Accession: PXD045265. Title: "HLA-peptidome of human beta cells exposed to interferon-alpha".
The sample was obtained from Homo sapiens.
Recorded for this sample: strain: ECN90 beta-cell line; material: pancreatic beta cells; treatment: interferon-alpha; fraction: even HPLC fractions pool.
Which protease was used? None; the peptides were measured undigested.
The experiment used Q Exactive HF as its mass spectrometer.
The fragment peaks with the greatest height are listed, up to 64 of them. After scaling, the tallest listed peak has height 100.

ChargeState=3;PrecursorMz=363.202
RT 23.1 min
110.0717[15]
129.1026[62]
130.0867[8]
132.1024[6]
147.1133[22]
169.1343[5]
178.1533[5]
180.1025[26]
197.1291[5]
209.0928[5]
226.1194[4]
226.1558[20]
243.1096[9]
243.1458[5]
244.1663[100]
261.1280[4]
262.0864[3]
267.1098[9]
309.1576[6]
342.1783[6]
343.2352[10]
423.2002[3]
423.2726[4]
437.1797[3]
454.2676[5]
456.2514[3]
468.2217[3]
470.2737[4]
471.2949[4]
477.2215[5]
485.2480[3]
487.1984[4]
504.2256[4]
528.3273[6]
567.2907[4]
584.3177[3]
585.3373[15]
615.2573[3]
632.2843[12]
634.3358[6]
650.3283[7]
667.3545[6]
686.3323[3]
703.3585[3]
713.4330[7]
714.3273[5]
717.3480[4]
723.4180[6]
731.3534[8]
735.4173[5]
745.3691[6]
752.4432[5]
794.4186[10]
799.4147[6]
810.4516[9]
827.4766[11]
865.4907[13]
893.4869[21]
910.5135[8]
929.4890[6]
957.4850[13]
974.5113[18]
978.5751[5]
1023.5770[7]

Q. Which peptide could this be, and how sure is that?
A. LM[Oxidation]NKNQVPK (0.99)

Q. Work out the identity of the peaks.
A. 147.11 [y1], 244.17 [y2], 343.24 [y3], 471.29 [y4], 585.34 [y5], 713.43 [y6], 827.48 [y7], 974.51 [y8], 261.13 [b2], 309.16 [b5 2+], 745.37 [b6], 129.10 [y1-H2O], 130.09 [y1-NH3], 226.16 [y2-H2O], 454.27 [y4-NH3], 810.45 [y7-NH3], 910.51 [y8-CH4SO], 957.49 [y8-NH3], 197.13 [b2-CH4SO], 342.18 [internal-NQV], 470.27 [internal-KNQV], 485.25 [internal-NKNQ], 504.23 [internal-M[Oxidation]NKN]

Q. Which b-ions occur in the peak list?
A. b2, b5 and b6.

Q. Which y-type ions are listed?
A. y1, y2, y3, y4, y5, y6, y7 and y8.

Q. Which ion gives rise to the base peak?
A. The ion y2 gives the peak at m/z 244.1663; it corresponds to the last 2 residues (PK), charge 1+.

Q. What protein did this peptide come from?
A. Eukaryotic translation initiation factor 4 gamma 2 (EIF4G2, P78344), residues 481 to 489.